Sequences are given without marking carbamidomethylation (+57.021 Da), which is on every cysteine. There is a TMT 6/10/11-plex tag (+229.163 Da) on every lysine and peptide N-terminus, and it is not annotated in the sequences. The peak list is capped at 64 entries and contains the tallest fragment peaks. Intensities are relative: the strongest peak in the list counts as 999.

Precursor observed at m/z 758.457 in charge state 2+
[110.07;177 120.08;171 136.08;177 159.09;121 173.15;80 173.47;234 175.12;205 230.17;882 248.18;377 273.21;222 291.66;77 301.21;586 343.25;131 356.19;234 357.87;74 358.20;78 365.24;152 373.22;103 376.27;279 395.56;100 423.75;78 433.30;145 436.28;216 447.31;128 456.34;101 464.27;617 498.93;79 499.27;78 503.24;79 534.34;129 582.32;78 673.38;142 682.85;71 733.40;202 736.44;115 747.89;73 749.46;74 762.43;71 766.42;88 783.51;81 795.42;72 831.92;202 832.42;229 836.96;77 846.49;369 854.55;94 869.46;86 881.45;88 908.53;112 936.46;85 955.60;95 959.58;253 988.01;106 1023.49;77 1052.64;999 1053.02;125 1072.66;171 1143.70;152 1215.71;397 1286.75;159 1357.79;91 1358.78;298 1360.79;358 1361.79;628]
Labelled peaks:
y10	1052.64
intact tag	230.17
b2	464.27
b1	301.21
y11	1215.71
b6	846.49
b7	959.58
y3-17	356.19
a1	273.21
a2	436.28
y1	175.12
b5	733.40
Imm-Y	136.08
b8	1072.66
b9	1143.70
y3	373.22
y9	955.60
y8	854.55
y7	783.51
prec-18^2	749.46
Interpretation: AYPTALILAPTR [99%]
Molecular formula: C68[13C]4H119N16[15N]O18
Bond coverage: 10 of 11
From protein: ATP-dependent RNA helicase DED1 (CTHT_0065070, G0SG53)
Precursor neutral mass: 1514.899 Da
Order taken from the database: P10-T11

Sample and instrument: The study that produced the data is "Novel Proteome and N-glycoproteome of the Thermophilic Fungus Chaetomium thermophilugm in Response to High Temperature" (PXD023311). The sample under study is from Thermochaetoides thermophila. The proteins were cleaved with trypsin. Fragment spectra were generated by HCD and measured on Q Exactive Plus.